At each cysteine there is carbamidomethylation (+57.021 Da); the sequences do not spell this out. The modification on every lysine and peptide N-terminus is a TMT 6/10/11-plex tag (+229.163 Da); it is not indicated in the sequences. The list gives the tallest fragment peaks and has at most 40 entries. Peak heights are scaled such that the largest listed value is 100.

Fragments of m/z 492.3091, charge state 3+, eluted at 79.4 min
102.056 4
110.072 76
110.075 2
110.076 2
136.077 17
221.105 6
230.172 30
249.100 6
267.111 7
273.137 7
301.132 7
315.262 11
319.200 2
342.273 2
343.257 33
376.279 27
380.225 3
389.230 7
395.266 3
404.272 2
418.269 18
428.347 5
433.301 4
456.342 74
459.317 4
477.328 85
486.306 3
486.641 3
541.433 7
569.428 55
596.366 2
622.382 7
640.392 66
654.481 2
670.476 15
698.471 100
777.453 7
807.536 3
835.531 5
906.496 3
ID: ILIEHYTK
Posterior probability: 99%
PTMs: only the fixed ones
Theoretical neutral mass: 1473.8961 Da
Error: +6.3 ppm
Share of listed intensity explained: 97%
Cleavages seen: 7 of 7
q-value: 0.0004
Observed mass: 1473.905 Da
Peak annotations: 376.279 [y1 +K] | 477.328 [y2 +T] | 640.392 [y3 +Y] | 777.453 [y4 +H] | 389.230 [y4^2] | 906.496 [y5 +E] | 343.257 [b1 +I] | 456.342 [b2 +L] | 569.428 [b3 +I] | 698.471 [b4 +E] | 835.531 [b5 +H] | 418.269 [b5^2] | 459.317 [y2-H2O] | 622.382 [y3-H2O] | 380.225 [y4-H2O^2] | 315.262 [a1] | 428.347 [a2] | 541.433 [a3] | 670.476 [a4] | 807.536 [a5] | 486.306 [precursor-H2O^3] | 249.100 [int(EH-H2O)] | 267.111 [int(EH)] | 273.137 [int(HY-CO)] | 301.132 [int(HY)] | 102.056 [E immonium] | 110.072 [H immonium] | 136.077 [Y immonium] | 230.172 [cleaved tag] | 486.641 [precursor-H2O^3 iso1]

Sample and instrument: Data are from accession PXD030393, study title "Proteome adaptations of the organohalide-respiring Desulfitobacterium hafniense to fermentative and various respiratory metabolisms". organism=Desulfitobacterium hafniense DCB-2. Enzyme: trypsin. Precursors were fragmented using HCD; instrument: Orbitrap Fusion Lumos.